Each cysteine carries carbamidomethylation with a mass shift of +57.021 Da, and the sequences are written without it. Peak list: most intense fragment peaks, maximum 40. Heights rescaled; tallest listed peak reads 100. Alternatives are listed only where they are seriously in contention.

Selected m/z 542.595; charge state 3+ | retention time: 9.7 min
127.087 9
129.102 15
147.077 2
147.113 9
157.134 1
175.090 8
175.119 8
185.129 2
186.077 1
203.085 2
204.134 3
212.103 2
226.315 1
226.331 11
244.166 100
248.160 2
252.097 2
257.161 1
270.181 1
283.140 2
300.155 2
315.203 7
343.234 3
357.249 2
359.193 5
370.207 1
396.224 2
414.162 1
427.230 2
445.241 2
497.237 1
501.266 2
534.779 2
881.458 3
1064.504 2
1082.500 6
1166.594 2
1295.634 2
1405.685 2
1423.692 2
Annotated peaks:
y1 147.11
y2 244.17
y3 315.20
y5 501.27
y11 1166.59
y12 1295.63
y13 1423.69
b2 203.09
y1-H2O 129.10
y13-H2O 1405.69
a2 175.09
Interpretation: AMQESQQGHKGEAPK
Chance of being right: 99%
PTMs: none | Elemental formula: C66H108N22O24S | Share of listed intensity explained: 65% | Bond coverage: 7 of 14 | Stretches of unproven order: A1-M2, S5-K10, G11-E12

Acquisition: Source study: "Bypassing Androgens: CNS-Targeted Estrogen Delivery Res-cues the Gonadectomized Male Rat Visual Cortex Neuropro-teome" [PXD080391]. The material is from Rattus norvegicus. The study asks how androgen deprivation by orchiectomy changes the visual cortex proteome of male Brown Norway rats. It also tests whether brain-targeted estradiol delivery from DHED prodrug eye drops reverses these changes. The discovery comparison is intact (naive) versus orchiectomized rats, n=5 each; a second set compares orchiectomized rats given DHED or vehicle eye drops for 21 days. Proteins were proteolysed with trypsin. Recorded on Orbitrap Exploris 480.